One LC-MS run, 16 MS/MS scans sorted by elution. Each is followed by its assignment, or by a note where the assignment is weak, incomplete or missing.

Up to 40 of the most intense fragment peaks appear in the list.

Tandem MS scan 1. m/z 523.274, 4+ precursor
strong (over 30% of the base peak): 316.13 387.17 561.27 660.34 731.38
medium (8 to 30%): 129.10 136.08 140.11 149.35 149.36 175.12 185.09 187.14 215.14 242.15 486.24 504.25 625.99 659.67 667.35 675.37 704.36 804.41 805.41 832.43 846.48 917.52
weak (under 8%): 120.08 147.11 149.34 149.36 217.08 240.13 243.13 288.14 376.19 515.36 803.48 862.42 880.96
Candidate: ITDSAGHILYSKEDATK[Propionyl]GK
Probability correct: 30%
Other contenders: nothing close
Peak labels: y1 +K = 147.11, y6 = 675.37, y7 +E = 804.41, y16^2+ = 880.96, y17^3+ +D = 625.99, y18^3+ +T = 659.67, b2 +IT = 215.14, y1-H2O = 129.10, a2 = 187.14, Imm-Y = 136.08

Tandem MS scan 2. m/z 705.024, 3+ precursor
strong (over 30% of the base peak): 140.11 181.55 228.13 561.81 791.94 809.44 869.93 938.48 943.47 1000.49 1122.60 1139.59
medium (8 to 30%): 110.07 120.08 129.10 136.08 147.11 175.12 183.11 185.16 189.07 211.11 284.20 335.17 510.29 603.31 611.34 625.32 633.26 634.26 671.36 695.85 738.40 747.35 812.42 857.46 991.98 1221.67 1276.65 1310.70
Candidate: INFDK[Propionyl]YHPGYFGK[Propionyl]VGMK
Probability correct: 90%
Other contenders: nothing close
Peak labels: y1 +K = 147.11, y3 +GM = 335.17, y10 = 1139.59, y11 +H = 1276.65, y13^2+ +K[Propionyl]Y = 812.42, y14^2+ +D = 869.93, y15^2+ +F = 943.47, y16^2+ +N = 1000.49, b2 +IN = 228.13, y1-H2O = 129.10, y16-NH3^2+ = 991.98, b2-NH3 = 211.11, Imm-H = 110.07, Imm-F = 120.08, Imm-Y = 136.08

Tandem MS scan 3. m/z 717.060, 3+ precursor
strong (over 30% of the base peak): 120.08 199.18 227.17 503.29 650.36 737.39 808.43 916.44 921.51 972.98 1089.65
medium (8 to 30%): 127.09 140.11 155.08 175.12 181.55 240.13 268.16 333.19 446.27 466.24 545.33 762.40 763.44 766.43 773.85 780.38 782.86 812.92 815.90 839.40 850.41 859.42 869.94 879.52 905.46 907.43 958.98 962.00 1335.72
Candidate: ILIANTGMDTDKIK[Propionyl]IFGSR
Probability correct: 80%
Other contenders: nothing close
Peak labels: y1 +R = 175.12, y4 +FGS = 466.24, y6 +K[Propionyl]I = 763.44, y11 = 1335.72, y13^2+ +GM = 762.40, y14^2+ +T = 812.92, y15^2+ +N = 869.94, y16^2+ +A = 905.46, y17^2+ +I = 962.00, b2 +IL = 227.17, a2 = 199.18, Imm-F = 120.08

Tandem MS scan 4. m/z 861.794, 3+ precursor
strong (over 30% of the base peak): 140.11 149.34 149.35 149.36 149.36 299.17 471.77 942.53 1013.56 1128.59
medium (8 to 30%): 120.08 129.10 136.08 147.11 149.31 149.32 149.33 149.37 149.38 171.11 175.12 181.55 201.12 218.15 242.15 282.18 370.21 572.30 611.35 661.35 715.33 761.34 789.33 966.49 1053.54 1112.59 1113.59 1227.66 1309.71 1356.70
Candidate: GLQAQIASSGLTVEVDAPK[Propionyl]SQDLAK with an M+1 precursor
Probability correct: 90%
Other contenders: nothing close
Peak labels: y1 +K = 147.11, y2 +A = 218.15, y6 = 661.35, y8 +PK[Propionyl] = 942.53, y8^2+ = 471.77, y9 +A = 1013.56, y10 +D = 1128.59, y11 +V = 1227.66, y12 +E = 1356.70, b2 +GL = 171.11, b3 +Q = 299.17, b4 +A = 370.21, b6 +QI = 611.35, y1-H2O = 129.10, y2-NH3 = 201.12, int LQ = 242.15, int PK[Propionyl] = 282.18

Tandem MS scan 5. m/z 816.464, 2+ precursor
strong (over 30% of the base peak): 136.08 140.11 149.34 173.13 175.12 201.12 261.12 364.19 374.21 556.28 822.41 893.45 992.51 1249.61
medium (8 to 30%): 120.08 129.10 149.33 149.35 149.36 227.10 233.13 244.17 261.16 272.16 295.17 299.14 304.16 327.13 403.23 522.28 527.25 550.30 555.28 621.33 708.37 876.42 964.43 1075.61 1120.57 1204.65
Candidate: K[Propionyl]GGKEFVEAVLELR with an M+1 precursor
Probability correct: 25%
Other contenders: KGGK[Propionyl]EFVEAVLELR with an M+1 precursor, probability 10%
Peak labels (best match): y1 +R = 175.12, y9 = 1075.61, y10 +E = 1204.65, Imm-F = 120.08

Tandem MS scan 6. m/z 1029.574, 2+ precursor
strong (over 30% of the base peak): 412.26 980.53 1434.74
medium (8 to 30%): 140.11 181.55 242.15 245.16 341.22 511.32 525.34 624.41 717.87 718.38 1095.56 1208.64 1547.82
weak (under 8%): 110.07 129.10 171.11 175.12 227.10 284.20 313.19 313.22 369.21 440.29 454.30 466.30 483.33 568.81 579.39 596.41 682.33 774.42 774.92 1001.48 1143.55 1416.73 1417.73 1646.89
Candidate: AVGK[Propionyl]VIPELN[Deamidated]GKLTGMAFR
Probability correct: 40%
Other contenders: nothing close
Peak labels: y1 +R = 175.12, y6 = 682.33, y9 +GKL = 980.53, y10 +N[Deamidated] = 1095.56, y11 +L = 1208.64, y13 +PE = 1434.74, y13^2+ = 717.87, y14 +I = 1547.82, y14^2+ = 774.42, y15 +V = 1646.89, b2 +AV = 171.11, b4 +GK[Propionyl] = 412.26, b5 +V = 511.32, b6 +I = 624.41, y13-H2O = 1416.73, a5 = 483.33, a6 = 596.41, int PE = 227.10, int GK[Propionyl] = 242.15, int K[Propionyl]V = 284.20, int VGK[Propionyl] = 341.22, int VGK[Propionyl]V = 440.29, int GK[Propionyl]VI = 454.30, y13^2+ M+1 = 718.38, y14^2+ M+1 = 774.92, y13-H2O M+1 = 1417.73

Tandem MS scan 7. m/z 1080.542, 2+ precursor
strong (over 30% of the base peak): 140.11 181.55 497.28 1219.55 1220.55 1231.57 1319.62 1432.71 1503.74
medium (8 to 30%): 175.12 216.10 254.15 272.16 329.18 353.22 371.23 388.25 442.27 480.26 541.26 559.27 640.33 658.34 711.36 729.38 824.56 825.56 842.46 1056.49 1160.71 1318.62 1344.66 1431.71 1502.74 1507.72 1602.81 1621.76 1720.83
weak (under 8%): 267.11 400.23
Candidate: DATSK[Propionyl]VALVYGQMNEPPGAR
Probability correct: 30%
Other contenders: nothing close
Peak labels: y1 +R = 175.12, y4 +PGA = 400.23, y5 +P = 497.28, y10 = 1056.49, y11 +Y = 1219.55, y12 +V = 1318.62, y13 +L = 1431.71, y14 +A = 1502.74, b5 = 559.27, b6 +V = 658.34, b7 +A = 729.38, b8 +L = 842.46, y5-NH3 = 480.26, b5-H2O = 541.26, b6-H2O = 640.33, b7-H2O = 711.36, int SK[Propionyl]V-H2O = 353.22, int SK[Propionyl]V = 371.23, int SK[Propionyl]VA = 442.27, y11 M+1 = 1220.55

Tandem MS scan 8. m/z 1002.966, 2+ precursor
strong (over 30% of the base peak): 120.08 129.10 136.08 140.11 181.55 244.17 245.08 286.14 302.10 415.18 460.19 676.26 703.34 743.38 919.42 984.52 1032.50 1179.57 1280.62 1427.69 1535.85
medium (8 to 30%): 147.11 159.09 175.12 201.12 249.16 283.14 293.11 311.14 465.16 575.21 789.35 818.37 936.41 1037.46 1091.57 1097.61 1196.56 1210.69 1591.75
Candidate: IGDEYFTFITDC[Carbamidomethyl]K[Propionyl]DPK
Probability correct: 90%
Other contenders: nothing close
Peak labels: y1 +K = 147.11, y2 +P = 244.17, y5 +C[Carbamidomethyl]K[Propionyl]D = 703.34, y6 +D = 818.37, y7 +T = 919.42, y8 +I = 1032.50, y9 +F = 1179.57, y10 +T = 1280.62, y11 +F = 1427.69, b3 +IGD = 286.14, b4 +E = 415.18, y1-H2O = 129.10, int DE = 245.08, int YF-CO = 283.14, int EY = 293.11, int GDE = 302.10, int YF = 311.14, int DC[Carbamidomethyl]K[Propionyl] = 460.19, int GDEY = 465.16, int DC[Carbamidomethyl]K[Propionyl]D = 575.21, Imm-F = 120.08, Imm-Y = 136.08

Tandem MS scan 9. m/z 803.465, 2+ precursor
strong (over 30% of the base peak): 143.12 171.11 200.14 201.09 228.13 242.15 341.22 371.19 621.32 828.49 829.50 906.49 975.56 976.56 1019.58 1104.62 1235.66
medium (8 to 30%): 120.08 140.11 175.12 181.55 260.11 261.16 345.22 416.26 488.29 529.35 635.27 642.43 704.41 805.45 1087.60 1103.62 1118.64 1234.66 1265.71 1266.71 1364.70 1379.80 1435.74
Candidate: NILFVITK[Propionyl]PDVYK
Probability correct: 90%
Other contenders: nothing close
Peak labels: y5 = 621.32, y6 +K[Propionyl] = 805.45, y7 +T = 906.49, y8 +I = 1019.58, y9 +V = 1118.64, y10 +F = 1265.71, b2 +NI = 228.13, b3 +L = 341.22, b4 +F = 488.29, a2 = 200.14, Imm-F = 120.08, y10 M+1 = 1266.71

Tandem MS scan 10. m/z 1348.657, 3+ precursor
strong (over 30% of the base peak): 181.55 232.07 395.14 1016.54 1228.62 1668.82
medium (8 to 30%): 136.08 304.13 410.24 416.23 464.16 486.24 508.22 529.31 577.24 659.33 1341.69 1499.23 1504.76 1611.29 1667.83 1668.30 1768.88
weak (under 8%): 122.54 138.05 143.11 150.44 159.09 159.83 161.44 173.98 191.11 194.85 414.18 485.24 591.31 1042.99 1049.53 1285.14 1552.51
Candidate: AC[Carbamidomethyl]YLSINPQK[Carbamidomethyl]DETLETEKAQYYLPDGSTIEIGPSR
Probability correct: 15%
Other contenders: AC[Carbamidomethyl]YLSINPQKDETLETEK[Carbamidomethyl]AQYYLPDGSTIEIGPSR, probability 15%
Peak labels (best match): y4 = 416.23, y5 +I = 529.31, y10 = 1016.54, y12 +PD = 1228.62, y13 +L = 1341.69, y14 +Y = 1504.76, y15 +Y = 1667.83, y26^2+ = 1499.23, y29^2+ +NPQ = 1668.82, y31^2+ +SI = 1768.88, b2 +AC[Carbamidomethyl] = 232.07, b3 +Y = 395.14, b4 +L = 508.22, b5-H2O = 577.24, Imm-Y = 136.08

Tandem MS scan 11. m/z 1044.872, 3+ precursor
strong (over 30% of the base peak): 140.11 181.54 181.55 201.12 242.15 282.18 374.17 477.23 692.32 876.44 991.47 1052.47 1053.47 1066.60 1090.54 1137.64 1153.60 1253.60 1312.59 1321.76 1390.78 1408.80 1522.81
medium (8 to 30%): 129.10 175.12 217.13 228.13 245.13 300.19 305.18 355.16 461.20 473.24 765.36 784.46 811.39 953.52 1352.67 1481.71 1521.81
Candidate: VSLAEK[Propionyl]VIPAADLSQQISTAGTEASGTGNMK with an M+2 precursor
Probability correct: 30%
Other contenders: VSLAEKVIPAADLSQQISTAGTEASGTGNMK[Propionyl] with an M+2 precursor, probability 10%
Peak labels (best match): y8 = 765.36, y11 +GTE = 1052.47, b3 +VSL = 300.19, y1-H2O = 129.10, y8-H2O^2+ = 374.17, b3-H2O = 282.18, y11 M+1 = 1053.47

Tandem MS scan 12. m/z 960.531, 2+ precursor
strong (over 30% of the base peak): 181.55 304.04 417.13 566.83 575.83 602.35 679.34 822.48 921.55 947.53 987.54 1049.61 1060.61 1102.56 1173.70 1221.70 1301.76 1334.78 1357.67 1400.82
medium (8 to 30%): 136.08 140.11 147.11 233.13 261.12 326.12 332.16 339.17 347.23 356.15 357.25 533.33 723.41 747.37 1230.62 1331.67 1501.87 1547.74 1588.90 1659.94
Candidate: YPASTVQILGAEK[Propionyl]ALFR
Probability correct: 85%
Other contenders: nothing close
Peak labels: y8 = 947.53, y9 +L = 1060.61, y10 +I = 1173.70, y11 +Q = 1301.76, y12 +V = 1400.82, y13 +T = 1501.87, y14 +S = 1588.90, y15 +A = 1659.94, b2 +YP = 261.12, b3 +A = 332.16, b7 = 747.37, a2 = 233.13, Imm-Y = 136.08

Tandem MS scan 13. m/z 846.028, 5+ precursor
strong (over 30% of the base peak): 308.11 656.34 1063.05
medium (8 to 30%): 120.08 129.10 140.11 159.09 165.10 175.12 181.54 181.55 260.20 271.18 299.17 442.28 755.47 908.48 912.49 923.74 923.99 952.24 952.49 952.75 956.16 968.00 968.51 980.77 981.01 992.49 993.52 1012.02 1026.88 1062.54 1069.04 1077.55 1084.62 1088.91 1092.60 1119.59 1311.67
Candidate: FC[Carbamidomethyl]LDN[Deamidated]GAK[Propionyl]SVVLMSHLGRPDGVPMPDKYSLEPVAVELK
Probability correct: 40%
Other contenders: nothing close
Peak labels: y2 +LK = 260.20, y7 = 755.47, y10 +SLE = 1084.62, y16^2+ = 908.48, y27^3+ = 993.52, b2 +FC[Carbamidomethyl] = 308.11, y1-H2O = 129.10, Imm-F = 120.08

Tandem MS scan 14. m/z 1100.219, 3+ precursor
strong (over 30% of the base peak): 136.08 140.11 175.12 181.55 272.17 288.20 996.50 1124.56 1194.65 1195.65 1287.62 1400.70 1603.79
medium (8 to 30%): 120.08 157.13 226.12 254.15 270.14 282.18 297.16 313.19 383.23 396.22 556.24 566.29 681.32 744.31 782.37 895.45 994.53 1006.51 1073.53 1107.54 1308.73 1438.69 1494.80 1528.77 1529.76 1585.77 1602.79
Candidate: TPALVFEHVNNTDFK[Propionyl]QLYQTLTDYDIR with an M+1 precursor
Probability correct: 90%
Other contenders: nothing close
Peak labels: y1 +R = 175.12, y2 +I = 288.20, y4 +YD = 566.29, y5 +D = 681.32, y6 +T = 782.37, y8 +TL = 996.50, y9 +Q = 1124.56, y10 +Y = 1287.62, y11 +L = 1400.70, y12 +Q = 1528.77, b3 +TPA = 270.14, b4 +L = 383.23, b9 = 994.53, b13 = 1438.69, b14 +F = 1585.77, y9-NH3 = 1107.54, int PAL = 282.18, int K[Propionyl]Q = 313.19, Imm-F = 120.08, Imm-Y = 136.08, y12 M+1 = 1529.76

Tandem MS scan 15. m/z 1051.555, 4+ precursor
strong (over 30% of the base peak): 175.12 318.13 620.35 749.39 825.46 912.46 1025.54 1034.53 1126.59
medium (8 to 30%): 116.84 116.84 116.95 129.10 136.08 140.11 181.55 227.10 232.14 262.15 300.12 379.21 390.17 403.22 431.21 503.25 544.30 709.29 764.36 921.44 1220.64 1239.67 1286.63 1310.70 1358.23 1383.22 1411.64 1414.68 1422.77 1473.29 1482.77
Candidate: TTDLLTDWEKTK[Propionyl]PVTGNLRPEEALQALTIYEGK[Propionyl]FGR
Probability correct: 25%
Other contenders: TTDLLTDWEK[Propionyl]TKPVTGNLRPEEALQALTIYEGK[Propionyl]FGR, probability 15%
Peak labels (best match): y1 +R = 175.12, y2 +G = 232.14, y3 +F = 379.21, y5 +GK[Propionyl] = 620.35, y6 +E = 749.39, y7 +Y = 912.46, y8 +I = 1025.54, y9 +T = 1126.59, y10 +L = 1239.67, y11 +A = 1310.70, y24^2+ = 1358.23, y31^3+ = 1220.64, b3 +TTD = 318.13, b4 +L = 431.21, b5 +L = 544.30, b24^2+ = 1383.22, b26^2+ +QA = 1482.77, b3-H2O = 300.12, b11-H2O = 1286.63, a4 = 403.22, int PE = 227.10, Imm-Y = 136.08

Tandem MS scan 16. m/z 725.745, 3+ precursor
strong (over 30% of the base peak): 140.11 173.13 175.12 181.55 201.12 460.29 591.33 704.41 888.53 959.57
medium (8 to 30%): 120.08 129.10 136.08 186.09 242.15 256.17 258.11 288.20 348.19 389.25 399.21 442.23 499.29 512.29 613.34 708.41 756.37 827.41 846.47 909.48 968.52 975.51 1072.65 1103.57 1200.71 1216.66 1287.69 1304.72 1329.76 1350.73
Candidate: TVGQLYK[Propionyl]EQLAK[Propionyl]LMATLR
Probability correct: 85%
Other contenders: nothing close
Peak labels: y1 +R = 175.12, y2 +L = 288.20, y3 +T = 389.25, y4 +A = 460.29, y5 +M = 591.33, y6 +L = 704.41, y7 +K[Propionyl] = 888.53, y8 +A = 959.57, y9 +L = 1072.65, y10 +Q = 1200.71, y11 +E = 1329.76, b2 +TV = 201.12, b5 +GQL = 499.29, b7 +YK[Propionyl] = 846.47, b8 +E = 975.51, b9 +Q = 1103.57, b10 +L = 1216.66, b11 +A = 1287.69, a2 = 173.13, int GQ = 186.09, int QL = 242.15, int AK[Propionyl] = 256.17, int EQ = 258.11, int YK[Propionyl] = 348.19, int K[Propionyl]EQ = 442.23, Imm-Y = 136.08

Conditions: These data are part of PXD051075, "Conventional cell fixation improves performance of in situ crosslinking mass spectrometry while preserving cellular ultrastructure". The study's record names Escherichia coli and Homo sapiens. The study tests whether pre-fixing cells with 4% formaldehyde, optionally followed by Triton X-100 permeabilization, preserves cell structure and improves in situ protein labeling and crosslinking for crosslinking mass spectrometry. These runs are monovalent NHS-ester labeling experiments in A549 lung carcinoma cells, comparing live cells with formaldehyde-fixed and fixed plus permeabilized cells, to measure the percent of the proteome labeled. The sample: strain: A549; material: cells; treatment: 4% formaldehyde fixation; dose: 1 mM labeling reagent; time: 30 min labeling; medium: Ham's F-12K with 10% FBS. The sample was digested using trypsin. Setup: Orbitrap Eclipse, HCD.